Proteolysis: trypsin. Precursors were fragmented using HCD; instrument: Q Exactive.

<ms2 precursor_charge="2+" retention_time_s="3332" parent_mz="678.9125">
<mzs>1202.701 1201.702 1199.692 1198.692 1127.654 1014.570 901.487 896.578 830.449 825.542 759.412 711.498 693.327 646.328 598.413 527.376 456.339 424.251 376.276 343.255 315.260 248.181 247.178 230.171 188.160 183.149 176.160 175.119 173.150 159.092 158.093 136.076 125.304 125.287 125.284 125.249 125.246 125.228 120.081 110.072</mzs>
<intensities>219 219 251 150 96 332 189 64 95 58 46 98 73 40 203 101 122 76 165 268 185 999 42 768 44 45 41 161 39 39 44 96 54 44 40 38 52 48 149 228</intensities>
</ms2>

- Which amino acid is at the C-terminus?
  Arginine, symbol R.

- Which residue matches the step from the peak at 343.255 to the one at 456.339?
  Gap of 113.084 observed, consistent with residue mass 113.084 for leucine or isoleucine (L/I).

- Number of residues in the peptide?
  It contains 11 residues.

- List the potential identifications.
  (+229.16)-IIAALNAQASR - near certain

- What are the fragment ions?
  175.119 (y1) | 646.328 (y6) | 759.412 (y7) | 830.449 (y8) | 901.487 (y9) | 1014.570 (y10) | 343.255 (b1) | 456.339 (b2) | 527.376 (b3) | 598.413 (b4) | 711.498 (b5) | 825.542 (b6) | 896.578 (b7) | 158.093 (y1-NH3) | 315.260 (a1) | 230.171 (tag ion)

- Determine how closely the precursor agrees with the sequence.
  The theoretical m/z is 678.9117, which gives an error of +1.2 ppm.

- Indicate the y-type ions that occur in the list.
  y1, y6, y7, y8, y9 and y10.